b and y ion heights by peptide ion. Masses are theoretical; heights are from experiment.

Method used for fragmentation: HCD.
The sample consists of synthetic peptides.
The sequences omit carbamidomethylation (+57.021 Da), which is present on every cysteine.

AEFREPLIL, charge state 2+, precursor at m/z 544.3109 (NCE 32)
843.436, 100 "b7"
132.102, 23 "y1"
956.520, 20 "b8"
245.186, 17 "y2"
633.299, 10 "b5"
887.535, 8 "y7"
201.087, 6 "b2"
365.680, 6 "b6++"
730.352, 6 "b6"
422.222, 4 "b7++"
504.257, 3 "b4"
317.153, 1 "b5++"
740.466, 1 "y6"

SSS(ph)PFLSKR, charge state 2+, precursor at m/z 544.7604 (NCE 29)
374.229, 100 "y6++"
747.451, 86 "y6"
503.330, 37 "y4"
390.246, 19 "y3"
650.398, 14 "y5"
175.119, 10 "y1"
175.071, 9 "b2"
457.728, 8 "y7++"
342.070, 7 "b3"
303.214, 3 "y2"
325.703, 2 "y5++"
914.450, 2 "y7"
501.244, 1 "y8++"
586.191, 1 "b5"

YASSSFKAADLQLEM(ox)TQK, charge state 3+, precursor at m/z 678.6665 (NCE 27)
900.446, 100 "y16++"
235.108, 54 "b2"
765.381, 47 "y6"
652.297, 34 "y5"
893.440, 24 "y7"
935.964, 21 "y17++"
1028.468, 21 "b10"
856.930, 16 "y15++"
813.414, 13 "y14++"
523.254, 12 "y4"
322.140, 11 "b3"
635.309, 9 "b12++"
1141.552, 8 "b11"
147.113, 7 "y1"
376.219, 6 "y3"
383.194, 6 "y6++"
514.738, 6 "b10++"
769.898, 6 "y13++"
1006.524, 6 "y8"
913.441, 5 "b9"
1121.551, 5 "y9"
1263.625, 5 "y11"
1269.611, 5 "b12"
503.766, 4 "y8++"
1192.588, 4 "y10"
691.851, 2 "b13++"
696.364, 2 "y12++"
842.404, 2 "b8"
275.171, 1 "y2"
326.652, 1 "y5++"
409.172, 1 "b4"
447.223, 1 "y7++"

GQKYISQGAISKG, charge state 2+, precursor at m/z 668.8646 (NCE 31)
1023.547, 100 "y10"
860.484, 81 "y9"
747.400, 77 "y8"
291.166, 71 "y3"
477.246, 65 "b4"
576.325, 64 "y11++"
186.087, 41 "b2"
590.330, 38 "b5"
1151.642, 36 "y11"
204.134, 33 "y2"
660.367, 33 "y7"
532.309, 25 "y6"
933.479, 22 "b9"
314.182, 20 "b3"
404.250, 17 "y4"
1133.595, 11 "b11"
475.287, 7 "y5"
640.354, 7 "y12++"
677.362, 6 "b6"
805.420, 5 "b7"

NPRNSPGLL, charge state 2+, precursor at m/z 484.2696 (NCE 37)
723.353, 100 "b7"
132.102, 23 "y1"
569.279, 21 "b5"
836.437, 14 "b8"
245.186, 7 "y2"
368.204, 5 "b3"
285.143, 4 "b5++"
362.180, 4 "b7++"
482.247, 4 "b4"
399.260, 3 "y4"
756.436, 2 "y7"
853.489, 2 "y8"
212.103, 1 "b2"
427.248, 1 "y8++"

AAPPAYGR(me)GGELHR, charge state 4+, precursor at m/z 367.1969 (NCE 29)
565.297, 100 "y10++"
613.823, 79 "y11++"
529.778, 61 "y9++"
409.551, 41 "y11+++"
175.119, 22 "y1"
143.081, 13 "b2"
448.246, 12 "y8++"
312.178, 10 "y2"
441.902, 8 "y12+++"
425.262, 6 "y3"
668.347, 6 "y6"
213.135, 5 "y3++"
156.593, 4 "y2++"
521.259, 4 "b11++"
377.200, 2 "y10+++"

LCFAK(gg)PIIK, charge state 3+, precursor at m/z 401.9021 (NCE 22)
470.334, 100 "y4"
274.122, 35 "b2"
465.792, 30 "y7++"
260.197, 21 "y2"
367.686, 20 "b5++"
147.113, 16 "y1"
235.670, 16 "y4++"
492.228, 15 "b4"
421.190, 11 "b3"
356.739, 8 "y5++"
712.472, 8 "y5"
783.509, 8 "y6"
392.258, 7 "y6++"
734.365, 6 "b5"
472.755, 5 "b7++"
373.281, 3 "y3"
944.502, 3 "b7"
416.213, 2 "b6++"

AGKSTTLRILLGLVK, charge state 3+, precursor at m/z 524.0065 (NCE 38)
657.429, 100 "y12++"
147.113, 88 "y1"
246.181, 35 "y2"
613.913, 25 "y11++"
606.377, 22 "b12++"
1211.747, 14 "b12"
521.324, 11 "b10++"
749.988, 11 "y14++"
344.193, 9 "b4"
408.240, 9 "b8++"
416.287, 9 "y4"
464.782, 9 "b9++"
662.919, 8 "b13++"
129.066, 7 "b2"
721.477, 7 "y13++"
529.371, 6 "y5"
563.390, 6 "y10++"
1324.831, 6 "b13"
257.161, 5 "b3"
577.866, 5 "b11++"
642.455, 4 "y6"
659.372, 4 "b7"
359.265, 3 "y3"
445.241, 3 "b5"
755.539, 2 "y7"
815.473, 2 "b8"
1226.819, 2 "y11"

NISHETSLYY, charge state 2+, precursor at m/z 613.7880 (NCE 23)
882.432, 100 "b8"
1045.495, 80 "b9"
182.081, 68 "y1"
345.145, 60 "y2"
769.348, 17 "b7"
523.251, 10 "b9++"
682.315, 8 "b6"
999.442, 8 "y8"
441.719, 7 "b8++"
228.134, 3 "b2"
581.268, 3 "b5"
452.225, 2 "b4"
458.229, 2 "y3"
385.177, 1 "b7++"

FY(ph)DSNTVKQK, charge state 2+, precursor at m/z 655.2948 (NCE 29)
919.484, 100 "y8"
391.105, 96 "b2"
506.132, 77 "b3"
403.266, 74 "y3"
804.457, 50 "y7"
581.761, 43 "y9++"
275.171, 42 "y2"
603.382, 34 "y5"
147.113, 31 "y1"
502.335, 26 "y4"
1162.514, 24 "y9"
593.164, 21 "b4"
1163.477, 21 "b9"
717.425, 18 "y6"
808.255, 15 "b6"
707.207, 12 "b5"
907.323, 12 "b7"
460.246, 8 "y8++"
402.732, 6 "y7++"
1035.418, 5 "b8"

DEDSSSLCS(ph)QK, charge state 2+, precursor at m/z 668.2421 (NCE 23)
1091.407, 100 "y9"
245.077, 78 "b2"
889.349, 64 "y7"
802.316, 63 "y6"
976.381, 63 "y8"
360.104, 49 "b3"
602.200, 37 "y4"
447.136, 35 "b4"
442.170, 32 "y3"
715.284, 29 "y5"
546.207, 26 "y9++"
534.168, 14 "b5"
147.113, 10 "y1"
894.315, 10 "b8"
734.284, 9 "b7"

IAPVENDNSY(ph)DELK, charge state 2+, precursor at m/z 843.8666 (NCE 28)
751.806, 100 "y12++"
1177.441, 14 "y9"
1306.484, 14 "y10"
787.325, 11 "y13++"
948.371, 8 "y7"
1063.398, 7 "y8"
834.328, 5 "y6"
1405.552, 5 "y11"
1502.605, 5 "y12"
147.113, 4 "y1"
185.128, 4 "b2"
260.197, 4 "y2"
282.181, 3 "b3"
747.296, 3 "y5"
389.239, 2 "y3"
504.266, 2 "y4"
703.280, 2 "y11++"
381.250, 1 "b4"
510.292, 1 "b5"
653.745, 1 "y10++"

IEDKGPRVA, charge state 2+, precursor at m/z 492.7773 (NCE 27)
499.299, 100 "y5"
742.421, 96 "y7"
371.714, 83 "y7++"
436.235, 53 "y8++"
243.134, 39 "b2"
627.394, 32 "y6"
871.463, 30 "y8"
442.277, 21 "y4"
358.161, 19 "b3"
314.200, 17 "y6++"
448.253, 11 "b8++"
398.719, 9 "b7++"
486.256, 7 "b4"
543.277, 7 "b5"
796.431, 2 "b7"